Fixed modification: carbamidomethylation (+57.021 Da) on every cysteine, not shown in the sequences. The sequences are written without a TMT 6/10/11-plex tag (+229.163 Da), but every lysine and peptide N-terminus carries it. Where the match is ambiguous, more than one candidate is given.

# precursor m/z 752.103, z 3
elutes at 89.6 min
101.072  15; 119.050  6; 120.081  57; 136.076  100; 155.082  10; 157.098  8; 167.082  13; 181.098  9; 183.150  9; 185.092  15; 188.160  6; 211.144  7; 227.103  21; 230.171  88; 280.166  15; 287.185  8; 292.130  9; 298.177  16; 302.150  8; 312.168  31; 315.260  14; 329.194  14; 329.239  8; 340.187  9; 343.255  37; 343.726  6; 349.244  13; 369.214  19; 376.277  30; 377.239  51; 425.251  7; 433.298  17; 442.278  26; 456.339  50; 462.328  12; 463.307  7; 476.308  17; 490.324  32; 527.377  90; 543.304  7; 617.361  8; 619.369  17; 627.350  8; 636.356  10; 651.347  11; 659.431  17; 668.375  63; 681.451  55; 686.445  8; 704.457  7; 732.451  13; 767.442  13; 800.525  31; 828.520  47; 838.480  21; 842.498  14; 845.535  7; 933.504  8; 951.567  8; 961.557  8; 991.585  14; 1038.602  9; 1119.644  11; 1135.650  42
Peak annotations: 329.19 (y3), 442.28 (y4), 668.38 (y6), 767.44 (y7), 838.48 (y8), 951.57 (y9), 1038.60 (y10), 1135.65 (y11), 343.26 (b1), 456.34 (b2), 527.38 (b3), 681.45 (b5), 828.52 (b6), 991.59 (b7), 1119.64 (b8), 312.17 (y3-NH3), 425.25 (y4-NH3), 651.35 (y6-NH3), 315.26 (a1), 800.53 (a6), 155.08 (internal PG), 157.10 (internal PS-CO), 167.08 (internal PS-H2O), 183.15 (internal LP-CO), 185.09 (internal PS), 211.14 (internal LP), 227.10 (internal PE), 280.17 (internal PSL-H2O), 292.13 (internal YQ), 298.18 (internal PSL), 302.15 (internal PGF), 340.19 (internal PEL), 369.21 (internal PSLA), 101.07 (imm. Q), 120.08 (imm. F), 136.08 (imm. Y), 230.17 (cleaved tag)
Putative IDs: {"LLAPGFYQPSLAVPELPRG": "99%"}
Mods: only the fixed ones | Chemical formula: C104[13C]4H169N24[15N]O27 | Monoisotopic mass: 2253.2724 Da | Matched intensity: 74% | Source protein: Mitochondrial coenzyme A diphosphatase NUDT8 (Nudt8, Q9CR24) | Protein positions: 192-210 | Protein's organism: Mus musculus | Stretches of unproven order: P4-G5, P14-E15, P17-G19

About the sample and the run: Sample from Mus musculus. Sample conditions: material: skeletal muscle. Cleavage enzyme: trypsin. Mass spectrometer used: Q Exactive HF.